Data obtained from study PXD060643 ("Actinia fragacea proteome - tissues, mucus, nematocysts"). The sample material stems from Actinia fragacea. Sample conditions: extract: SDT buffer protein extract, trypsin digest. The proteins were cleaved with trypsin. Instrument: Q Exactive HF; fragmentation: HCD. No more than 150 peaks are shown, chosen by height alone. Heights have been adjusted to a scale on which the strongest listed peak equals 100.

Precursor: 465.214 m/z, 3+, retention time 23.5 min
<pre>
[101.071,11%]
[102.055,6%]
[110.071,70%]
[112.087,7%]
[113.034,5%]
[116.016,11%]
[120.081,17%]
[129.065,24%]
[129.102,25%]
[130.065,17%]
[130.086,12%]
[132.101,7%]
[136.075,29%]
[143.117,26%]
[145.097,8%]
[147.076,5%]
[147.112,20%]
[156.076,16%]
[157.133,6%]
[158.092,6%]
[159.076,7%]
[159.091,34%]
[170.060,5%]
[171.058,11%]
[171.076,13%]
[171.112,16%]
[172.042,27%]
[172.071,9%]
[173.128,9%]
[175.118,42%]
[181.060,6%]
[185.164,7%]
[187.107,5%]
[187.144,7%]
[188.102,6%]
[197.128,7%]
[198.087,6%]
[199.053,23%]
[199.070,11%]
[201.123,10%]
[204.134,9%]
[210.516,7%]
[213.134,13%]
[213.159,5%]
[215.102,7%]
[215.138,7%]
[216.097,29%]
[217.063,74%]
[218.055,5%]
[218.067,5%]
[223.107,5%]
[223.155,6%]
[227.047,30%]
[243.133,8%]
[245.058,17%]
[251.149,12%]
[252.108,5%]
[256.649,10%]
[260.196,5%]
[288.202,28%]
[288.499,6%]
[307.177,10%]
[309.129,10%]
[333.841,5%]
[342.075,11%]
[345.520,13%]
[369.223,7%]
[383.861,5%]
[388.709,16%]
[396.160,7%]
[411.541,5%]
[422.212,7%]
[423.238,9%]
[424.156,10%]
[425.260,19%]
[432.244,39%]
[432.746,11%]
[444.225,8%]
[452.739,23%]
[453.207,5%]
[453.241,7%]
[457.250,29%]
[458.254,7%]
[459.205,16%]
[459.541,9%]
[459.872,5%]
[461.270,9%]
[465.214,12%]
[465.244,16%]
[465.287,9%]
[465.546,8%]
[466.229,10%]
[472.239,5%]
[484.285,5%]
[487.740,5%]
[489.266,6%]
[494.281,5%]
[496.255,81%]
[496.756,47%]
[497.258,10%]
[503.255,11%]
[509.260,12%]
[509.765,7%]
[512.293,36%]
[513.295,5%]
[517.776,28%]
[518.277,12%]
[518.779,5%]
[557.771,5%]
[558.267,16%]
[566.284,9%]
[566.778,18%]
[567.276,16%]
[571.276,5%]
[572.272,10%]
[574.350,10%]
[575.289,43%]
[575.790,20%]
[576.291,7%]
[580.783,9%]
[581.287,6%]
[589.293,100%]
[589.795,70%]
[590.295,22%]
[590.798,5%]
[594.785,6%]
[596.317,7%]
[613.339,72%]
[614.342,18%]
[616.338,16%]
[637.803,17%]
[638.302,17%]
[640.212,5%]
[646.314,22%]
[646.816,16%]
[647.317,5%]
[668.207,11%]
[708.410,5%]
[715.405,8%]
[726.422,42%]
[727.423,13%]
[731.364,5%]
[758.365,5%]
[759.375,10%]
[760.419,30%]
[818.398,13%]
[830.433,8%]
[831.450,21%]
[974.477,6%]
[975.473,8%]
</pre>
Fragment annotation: no assignments
Possible sequences: no peptide assigned
Measured neutral mass: 1392.620 Da